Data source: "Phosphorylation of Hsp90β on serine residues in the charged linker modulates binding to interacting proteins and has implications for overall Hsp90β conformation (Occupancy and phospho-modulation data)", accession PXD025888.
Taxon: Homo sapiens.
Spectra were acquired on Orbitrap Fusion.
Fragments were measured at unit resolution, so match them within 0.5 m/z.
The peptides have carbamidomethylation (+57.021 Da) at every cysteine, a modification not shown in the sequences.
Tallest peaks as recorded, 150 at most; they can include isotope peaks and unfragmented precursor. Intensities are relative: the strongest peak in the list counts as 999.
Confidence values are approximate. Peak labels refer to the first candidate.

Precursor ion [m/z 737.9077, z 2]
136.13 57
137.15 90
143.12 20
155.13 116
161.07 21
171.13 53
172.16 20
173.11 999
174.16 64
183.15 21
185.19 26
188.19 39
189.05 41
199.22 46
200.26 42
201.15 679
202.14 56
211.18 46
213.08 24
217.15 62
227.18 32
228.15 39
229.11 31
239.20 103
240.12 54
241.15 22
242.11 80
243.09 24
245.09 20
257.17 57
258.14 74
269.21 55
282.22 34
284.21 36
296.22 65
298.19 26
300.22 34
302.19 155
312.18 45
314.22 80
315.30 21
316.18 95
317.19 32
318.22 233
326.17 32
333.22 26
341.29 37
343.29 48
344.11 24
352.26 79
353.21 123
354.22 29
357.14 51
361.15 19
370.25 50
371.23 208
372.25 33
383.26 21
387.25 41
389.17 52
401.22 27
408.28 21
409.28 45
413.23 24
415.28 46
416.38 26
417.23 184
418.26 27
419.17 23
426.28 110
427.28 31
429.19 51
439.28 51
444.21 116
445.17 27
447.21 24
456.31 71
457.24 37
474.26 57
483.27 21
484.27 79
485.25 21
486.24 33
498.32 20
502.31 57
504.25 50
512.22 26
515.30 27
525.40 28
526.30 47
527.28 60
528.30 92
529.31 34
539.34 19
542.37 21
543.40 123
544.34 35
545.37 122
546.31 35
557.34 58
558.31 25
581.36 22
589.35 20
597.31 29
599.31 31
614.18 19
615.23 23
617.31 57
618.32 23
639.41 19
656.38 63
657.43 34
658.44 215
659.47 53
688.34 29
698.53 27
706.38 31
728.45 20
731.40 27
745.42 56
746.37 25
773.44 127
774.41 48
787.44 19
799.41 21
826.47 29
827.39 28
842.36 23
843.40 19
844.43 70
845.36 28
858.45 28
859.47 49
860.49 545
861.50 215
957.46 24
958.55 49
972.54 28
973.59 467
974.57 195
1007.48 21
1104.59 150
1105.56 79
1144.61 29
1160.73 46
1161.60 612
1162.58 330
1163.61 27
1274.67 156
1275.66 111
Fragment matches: 136.13 imm Y, 137.15 y1-H2O, 155.13 y1, 173.11 a2, 183.15 b2-H2O, 201.15 b2, 296.22 b3-H2O, 300.22 y2-H2O, 314.22 b3, 318.22 y2, 343.29 a4, 353.21 b4-H2O, 354.22 b4-H2O isotope, 371.23 b4, 372.25 b4 isotope, 417.23 y3, 418.26 y3 isotope, 474.26 a5, 484.27 b5-H2O, 485.25 b5-H2O isotope, 502.31 b5, 527.28 y4-H2O, 528.30 y4-NH3, 529.31 y4-NH3 isotope, 545.37 y4, 546.31 y4 isotope, 597.31 b6-H2O, 658.44 y5, 659.47 y5 isotope, 773.44 y6, 774.41 y6 isotope, 799.41 b8-H2O, 860.49 y7, 861.50 y7 isotope, 973.59 y8, 974.57 y8 isotope, 1104.59 y9, 1105.56 y9 isotope, 1144.61 y10-NH3, 1161.60 y10, 1162.58 y10 isotope, 1274.67 y11, 1275.66 y11 isotope
Suggested sequence: SLLGMLSDLQVYK[Label:13C(6)15N(2)]
Certainty: 99%
Also possible: n/a
Molecular formula: C60[13C]6H111N13[15N]2O20S
Mass error: +1.1 ppm
Matched intensity: 62%
From protein: Cullin-4A (CUL4A, Q13619)
Protein positions: 216-228
Protein's organism: Homo sapiens
Residues the ladder does not order: S1-L2